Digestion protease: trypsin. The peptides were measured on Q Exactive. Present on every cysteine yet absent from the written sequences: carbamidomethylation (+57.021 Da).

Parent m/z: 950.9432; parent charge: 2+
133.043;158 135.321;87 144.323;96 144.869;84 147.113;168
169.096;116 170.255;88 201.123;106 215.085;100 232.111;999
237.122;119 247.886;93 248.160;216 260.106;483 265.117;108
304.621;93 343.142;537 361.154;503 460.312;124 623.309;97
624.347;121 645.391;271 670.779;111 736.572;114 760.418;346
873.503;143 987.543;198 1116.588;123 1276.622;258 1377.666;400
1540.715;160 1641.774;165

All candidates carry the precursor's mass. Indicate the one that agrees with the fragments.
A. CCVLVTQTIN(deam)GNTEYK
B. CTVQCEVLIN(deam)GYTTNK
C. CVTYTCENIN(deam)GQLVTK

C

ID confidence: 0.99
Fragment annotation: 133.04 = a1; 147.11 = y1; 201.12 = internal VT; 232.11 = a2; 237.12 = internal TY-CO; 248.16 = y2; 260.11 = b2; 265.12 = internal TY; 343.14 = b3-H2O; 361.15 = b3; 460.31 = y4; 645.39 = y6; 760.42 = y7; 873.50 = y8; 987.54 = y9; 1116.59 = y10; 1276.62 = y11; 1377.67 = y12; 1540.72 = y13; 1641.77 = y14